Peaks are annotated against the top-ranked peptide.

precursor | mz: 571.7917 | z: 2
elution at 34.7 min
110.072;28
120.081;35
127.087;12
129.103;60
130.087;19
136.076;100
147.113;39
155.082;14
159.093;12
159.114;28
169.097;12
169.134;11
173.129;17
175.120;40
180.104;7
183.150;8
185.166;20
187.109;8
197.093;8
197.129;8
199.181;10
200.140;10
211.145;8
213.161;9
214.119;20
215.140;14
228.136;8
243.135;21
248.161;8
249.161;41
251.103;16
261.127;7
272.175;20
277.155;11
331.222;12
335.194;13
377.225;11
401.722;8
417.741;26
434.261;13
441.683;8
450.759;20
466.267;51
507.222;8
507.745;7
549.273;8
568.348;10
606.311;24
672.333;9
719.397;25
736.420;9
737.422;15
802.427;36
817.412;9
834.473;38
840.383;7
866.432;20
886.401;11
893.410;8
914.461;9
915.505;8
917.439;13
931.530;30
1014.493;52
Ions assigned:
m/z 147.113: y1 +K
m/z 248.161: y2 +T
m/z 335.194: y3 +S
m/z 434.261: y4 +V
m/z 606.311: y6 +GD
m/z 719.397: y7 +L
m/z 866.432: y8 +M(+15.99)
m/z 277.155: b2 +YL
m/z 129.103: y1-H2O
m/z 130.087: y1-NH3
m/z 802.427: y8-CH4SO
m/z 249.161: a2
m/z 136.076: imm Y
Top hit: YLM(+15.99)LGDVSTK
Assignment confidence: confident
Alternatives: -
Modified residues: oxidation on M3; Formula: C50H83N11O17S; Monoisotopic mass: 1141.5689 Da; Share of listed intensity explained: 34%; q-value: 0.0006; Measured neutral mass: 1141.569 Da; Residues whose order the peaks leave open: Y1-L2, G5-D6

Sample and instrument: The digestion used trypsin. The fragmentation method was HCD.